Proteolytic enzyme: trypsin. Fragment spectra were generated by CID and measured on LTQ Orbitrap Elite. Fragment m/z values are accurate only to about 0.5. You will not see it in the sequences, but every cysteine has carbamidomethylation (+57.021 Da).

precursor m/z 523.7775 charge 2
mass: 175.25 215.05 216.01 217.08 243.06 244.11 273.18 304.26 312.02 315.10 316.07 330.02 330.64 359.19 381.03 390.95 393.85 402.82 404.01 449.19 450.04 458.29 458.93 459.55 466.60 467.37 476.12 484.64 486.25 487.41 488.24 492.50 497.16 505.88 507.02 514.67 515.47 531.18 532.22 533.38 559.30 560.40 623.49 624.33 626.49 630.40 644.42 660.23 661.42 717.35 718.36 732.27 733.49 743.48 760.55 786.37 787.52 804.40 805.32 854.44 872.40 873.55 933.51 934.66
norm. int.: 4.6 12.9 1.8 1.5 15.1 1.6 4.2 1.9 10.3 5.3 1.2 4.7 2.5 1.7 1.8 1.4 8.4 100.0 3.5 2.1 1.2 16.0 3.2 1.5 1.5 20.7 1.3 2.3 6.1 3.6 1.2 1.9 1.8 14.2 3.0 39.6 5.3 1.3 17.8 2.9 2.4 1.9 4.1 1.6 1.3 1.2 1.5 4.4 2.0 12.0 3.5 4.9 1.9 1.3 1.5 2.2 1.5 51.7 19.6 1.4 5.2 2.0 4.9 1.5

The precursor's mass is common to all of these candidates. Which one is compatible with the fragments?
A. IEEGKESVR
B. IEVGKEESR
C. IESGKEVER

IESGKEVER, labeled C. Matches among the b and y ions: 7 for A, 8 for B and 17 for C.

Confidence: very strong
Annotation: y1 = 175.25, a2 = 215.05, b2 = 243.06, b3-H2O = 312.02, b3 = 330.02, y5++ = 330.64, y7-H2O++ = 393.85, y7++ = 402.82, y8-H2O++ = 458.29, y8++ = 467.37, p-H2O++ = 514.67, y4 = 532.22, y4 isotope = 533.38, y5 = 660.23, y5 isotope = 661.42, y6 = 717.35, y6 isotope = 718.36, y7-H2O = 786.37, y7 = 804.40, y7 isotope = 805.32, b8 = 872.40, b8 isotope = 873.55, y8 = 933.51, y8 isotope = 934.66